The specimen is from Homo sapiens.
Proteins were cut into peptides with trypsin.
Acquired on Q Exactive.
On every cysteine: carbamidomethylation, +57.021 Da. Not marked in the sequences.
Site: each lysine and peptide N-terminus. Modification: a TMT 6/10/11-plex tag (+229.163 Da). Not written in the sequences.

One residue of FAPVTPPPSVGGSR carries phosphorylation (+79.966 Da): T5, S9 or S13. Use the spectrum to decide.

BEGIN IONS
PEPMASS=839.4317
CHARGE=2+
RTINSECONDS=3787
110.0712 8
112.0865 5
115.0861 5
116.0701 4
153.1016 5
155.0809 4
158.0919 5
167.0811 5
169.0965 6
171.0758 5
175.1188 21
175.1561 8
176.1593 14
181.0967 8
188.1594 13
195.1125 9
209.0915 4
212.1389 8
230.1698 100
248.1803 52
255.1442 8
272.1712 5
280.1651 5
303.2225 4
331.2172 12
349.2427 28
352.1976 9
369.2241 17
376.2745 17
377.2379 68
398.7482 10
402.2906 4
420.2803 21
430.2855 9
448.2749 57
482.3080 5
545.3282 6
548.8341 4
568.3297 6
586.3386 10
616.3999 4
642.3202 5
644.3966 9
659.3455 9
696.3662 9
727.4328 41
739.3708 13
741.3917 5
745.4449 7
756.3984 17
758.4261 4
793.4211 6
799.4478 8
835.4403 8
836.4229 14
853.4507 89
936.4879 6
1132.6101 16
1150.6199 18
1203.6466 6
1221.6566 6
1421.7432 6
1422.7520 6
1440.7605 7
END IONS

Putting the modification on T5 matches y7 at 659.3455, y8 at 756.3984 and y9 at 853.4507; putting it on S9 does not. The site that agrees with y7 at 659.3455, y8 at 756.3984 and y9 at 853.4507 is T5 and not S13. The peptide is FAPVT(+79.97)PPPSVGGSR, with the modification on T5.

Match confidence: 0.99
Marked peaks:
ion	m/z
Imm-R-NH3	112.0865
y1-NH3	158.0919
internal AP	169.0965
y1	175.1188
internal PP	195.1125
whole tag	230.1698
a1	349.2427
b1	377.2379
a2	420.2803
b2	448.2749
b3	545.3282
a4	616.3999
y7-NH3	642.3202
b4	644.3966
y7	659.3455
b5-H3PO4	727.4328
y8-NH3	739.3708
y8	756.3984
y9-H2O	835.4403
y9-NH3	836.4229
y9	853.4507
y10-H3PO4	936.4879
y12-H3PO4	1132.6101
y13-H3PO4	1203.6466